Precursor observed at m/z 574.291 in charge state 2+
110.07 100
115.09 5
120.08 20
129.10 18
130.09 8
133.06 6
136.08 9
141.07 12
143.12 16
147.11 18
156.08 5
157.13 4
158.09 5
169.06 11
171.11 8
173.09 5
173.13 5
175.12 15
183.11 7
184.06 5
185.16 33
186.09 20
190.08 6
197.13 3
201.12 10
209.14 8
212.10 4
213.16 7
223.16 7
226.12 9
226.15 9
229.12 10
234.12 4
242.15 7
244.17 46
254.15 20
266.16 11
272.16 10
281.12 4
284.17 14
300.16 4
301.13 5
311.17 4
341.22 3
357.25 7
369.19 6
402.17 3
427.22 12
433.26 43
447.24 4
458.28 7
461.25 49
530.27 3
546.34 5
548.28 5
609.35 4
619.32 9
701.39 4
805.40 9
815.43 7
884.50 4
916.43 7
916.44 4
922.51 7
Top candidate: ANFNDQTLPK (99%)
Theoretical neutral mass: 1146.5669 Da
Matched intensity: 23%
Bonds covered: 5 of 9
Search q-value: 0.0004
Protein match: SFRICE_010184 (LOC118273565, A0A2H1WKN8)
Taxon: Spodoptera frugiperda
Ions assigned: 120.08 Imm-F; 129.10 y1-H2O; 130.09 y1-NH3; 147.11 y1; 158.09 a2; 169.06 b2-NH3; 186.09 b2; 226.15 y2-H2O; 244.17 y2; 357.25 y3; 815.43 y7

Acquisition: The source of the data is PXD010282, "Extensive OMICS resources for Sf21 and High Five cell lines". The study covers Spodoptera frugiperda and Trichoplusia ni. Sample conditions: strain: Sf21; material: cells; extract: tryptic peptides, high pH reversed-phase prefractionated; method: MaxQuant Andromeda peak list, HCD FTMS. Digested with trypsin. Note that fragments of known charge are reported as if singly charged.